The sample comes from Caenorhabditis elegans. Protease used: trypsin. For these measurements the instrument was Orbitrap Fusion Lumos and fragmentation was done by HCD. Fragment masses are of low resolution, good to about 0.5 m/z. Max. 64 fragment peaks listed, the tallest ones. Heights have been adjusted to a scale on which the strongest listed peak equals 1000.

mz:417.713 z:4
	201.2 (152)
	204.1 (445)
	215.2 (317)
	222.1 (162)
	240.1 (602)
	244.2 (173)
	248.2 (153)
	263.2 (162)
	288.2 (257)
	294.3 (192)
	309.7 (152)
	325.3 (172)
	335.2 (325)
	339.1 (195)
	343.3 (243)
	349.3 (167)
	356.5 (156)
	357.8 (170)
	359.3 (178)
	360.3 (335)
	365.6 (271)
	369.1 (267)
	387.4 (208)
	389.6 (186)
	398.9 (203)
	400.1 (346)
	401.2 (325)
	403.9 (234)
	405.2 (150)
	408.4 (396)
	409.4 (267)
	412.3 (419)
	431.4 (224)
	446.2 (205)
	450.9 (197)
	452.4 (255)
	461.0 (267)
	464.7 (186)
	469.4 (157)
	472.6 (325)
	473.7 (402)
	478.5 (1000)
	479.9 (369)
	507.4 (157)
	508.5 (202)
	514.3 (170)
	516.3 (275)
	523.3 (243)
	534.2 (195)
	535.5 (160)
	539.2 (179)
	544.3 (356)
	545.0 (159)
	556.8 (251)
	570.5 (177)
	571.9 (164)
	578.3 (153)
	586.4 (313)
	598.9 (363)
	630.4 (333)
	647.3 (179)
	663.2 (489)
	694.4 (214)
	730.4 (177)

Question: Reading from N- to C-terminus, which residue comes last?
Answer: Lysine, i.e. K.

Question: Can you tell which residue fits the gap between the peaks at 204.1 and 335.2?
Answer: Peak-to-peak difference 131.1; matches methionine (M), residue mass 131.0.

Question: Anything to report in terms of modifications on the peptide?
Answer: No.

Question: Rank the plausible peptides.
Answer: TIEKFEKEAQEMGK (confident, 98%)

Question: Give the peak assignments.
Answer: 204.1 -> y_2; 215.2 -> b_2; 335.2 -> y_3; 446.2 -> y_4-H2O; 461.0 -> y_8++; 598.9 -> y_10++; 663.2 -> y_6 or y_11++; 730.4 -> b_6-H2O